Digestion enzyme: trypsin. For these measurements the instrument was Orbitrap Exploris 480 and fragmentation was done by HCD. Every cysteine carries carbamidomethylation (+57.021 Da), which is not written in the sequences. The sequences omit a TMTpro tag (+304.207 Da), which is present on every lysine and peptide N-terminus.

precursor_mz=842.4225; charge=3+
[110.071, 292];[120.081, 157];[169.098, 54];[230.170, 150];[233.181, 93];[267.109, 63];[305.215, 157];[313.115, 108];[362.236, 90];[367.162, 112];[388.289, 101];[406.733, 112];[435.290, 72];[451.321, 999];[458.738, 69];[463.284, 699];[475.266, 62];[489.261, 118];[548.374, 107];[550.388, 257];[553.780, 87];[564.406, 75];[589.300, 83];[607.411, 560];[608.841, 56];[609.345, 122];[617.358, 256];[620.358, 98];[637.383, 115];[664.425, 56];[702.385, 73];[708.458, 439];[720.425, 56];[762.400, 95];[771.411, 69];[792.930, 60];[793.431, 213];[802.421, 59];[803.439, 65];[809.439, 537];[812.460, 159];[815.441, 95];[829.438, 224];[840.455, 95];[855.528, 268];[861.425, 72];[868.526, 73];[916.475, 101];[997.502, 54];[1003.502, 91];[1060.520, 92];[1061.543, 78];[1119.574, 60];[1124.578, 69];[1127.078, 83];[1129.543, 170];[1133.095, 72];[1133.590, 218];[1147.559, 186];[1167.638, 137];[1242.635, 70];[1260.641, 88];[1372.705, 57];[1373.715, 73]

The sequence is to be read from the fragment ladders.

At charge 3+, a precursor m/z of 842.4225 gives a neutral mass of 2524.246 Da.

Stepping through the y ions from the C-terminus, beginning from water plus a proton (19.018):
y1 451.321: +432.303 = K(+304.21)
y2 550.388: +99.067 = V
y3 607.411: +57.023 = G
y4 708.458: +101.047 = T
y5 855.528: +147.070 = F
What remains between the final y ion and the whole peptide (MH+)? 1669.72 = a stretch of undetermined residues

With a proton (1.007) as the starting point, the b ladder from the N-terminus reads:
b1 362.236: +361.229 = G with the terminal +304.21
b2 463.284: +101.048 = T
b4 617.358: +154.074 = a gap that could be G + P
b6 829.438: +212.080 = a gap that could be D + P
b7 916.475: +87.037 = S
b8 1003.502: +87.027 = S
b9 1060.520: +57.018 = G
b10 1147.559: +87.039 = S
b11 1260.641: +113.082 = L/I

Across the two ladders, b 1260.641 to the complement of y 855.528: 410.09 = a stretch of undetermined residues

Combined: GT[gap 154.074][gap 212.080]SSGSL[gap 410.09]FTGVK. These steps give only the mass of each gap. Any L could be I.

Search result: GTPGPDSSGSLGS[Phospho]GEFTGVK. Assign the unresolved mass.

154.074: PG, 154.074 by calculation
212.080: PD, 212.080 by calculation
410.09: GS[Phospho]GE, 410.084 by calculation
Whole peptide: calculated 2524.234 Da, measured 2524.246.

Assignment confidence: high
Fragment assignments:
120.081  Imm-F
305.215  tag ion
362.236  b1
367.162  internal PGPD
435.290  a2
451.321  y1
463.284  b2
550.388  y2
607.411  y3
617.358  b4
708.458  y4
829.438  b6
855.528  y5
916.475  b7
1003.502  b8
1060.520  b9
1129.543  b10-H2O
1147.559  b10
1167.638  y9-H3PO4
1242.635  b11-H2O
1260.641  b11